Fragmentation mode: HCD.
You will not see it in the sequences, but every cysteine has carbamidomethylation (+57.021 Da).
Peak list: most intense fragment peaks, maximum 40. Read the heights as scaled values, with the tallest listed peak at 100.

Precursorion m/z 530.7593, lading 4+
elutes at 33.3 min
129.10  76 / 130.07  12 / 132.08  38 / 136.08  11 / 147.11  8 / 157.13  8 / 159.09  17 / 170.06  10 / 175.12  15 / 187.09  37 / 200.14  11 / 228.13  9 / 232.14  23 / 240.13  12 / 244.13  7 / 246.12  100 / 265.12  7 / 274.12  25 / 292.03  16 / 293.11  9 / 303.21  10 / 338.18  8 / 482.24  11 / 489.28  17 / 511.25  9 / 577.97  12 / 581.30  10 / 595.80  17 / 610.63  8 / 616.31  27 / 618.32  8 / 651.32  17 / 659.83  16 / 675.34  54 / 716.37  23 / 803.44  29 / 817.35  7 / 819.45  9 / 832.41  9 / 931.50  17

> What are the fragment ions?
159.09 [immonium W], 175.12 [y1+], 200.14 [int VQ-CO], 228.13 [int VQ], 232.14 [y2+], 244.13 [int DK], 246.12 [a2+], 274.12 [b2+], 338.18 [y6++], 489.28 [y4+], 577.97 [y15+++], 595.80 [y10++], 616.31 [y16+++], 618.32 [y5+], 651.32 [y11-NH3++], 659.83 [y11++], 675.34 [y6+], 716.37 [y12++], 803.44 [y7+], 931.50 [y8+]

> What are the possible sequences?
SWDGDKLQCVQKGEKEGR (0.99)

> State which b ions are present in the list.
b2.

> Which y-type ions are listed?
y1, y2, y4, y5, y6, y7, y8, y10, y11, y12, y15 and y16.